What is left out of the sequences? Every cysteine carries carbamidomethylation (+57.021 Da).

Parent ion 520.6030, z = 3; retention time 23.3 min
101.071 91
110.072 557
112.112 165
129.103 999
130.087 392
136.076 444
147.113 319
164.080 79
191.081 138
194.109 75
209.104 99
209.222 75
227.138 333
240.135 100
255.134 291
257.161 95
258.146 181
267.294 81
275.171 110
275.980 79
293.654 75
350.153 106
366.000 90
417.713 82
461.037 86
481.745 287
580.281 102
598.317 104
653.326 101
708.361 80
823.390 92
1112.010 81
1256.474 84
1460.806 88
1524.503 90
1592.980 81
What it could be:
* (+26.02)-IDAHNTRQPPEQK | tentative, 40%
Peaks accounted for: immonium Q at 101.071, immonium H at 110.072, a1 at 112.112, y1-H2O at 129.103, y1-NH3 at 130.087, y1 at 147.113, AH internal at 209.104, a2 at 227.138, b2 at 255.134, y2-H2O at 257.161, y2-NH3 at 258.146, y2 at 275.171, b7^2+ at 417.713, b8^2+ at 481.745, y5 at 598.317, y11^2+ at 653.326, y6-H2O at 708.361

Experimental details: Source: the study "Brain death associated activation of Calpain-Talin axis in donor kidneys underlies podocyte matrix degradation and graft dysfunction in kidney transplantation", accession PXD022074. Species sampled: Homo sapiens. Conditions of this sample: run type: fraction series; material: kidney cortex biopsy, pooled; fraction: gel slice 17. Digested with trypsin. MS used: Q Exactive HF.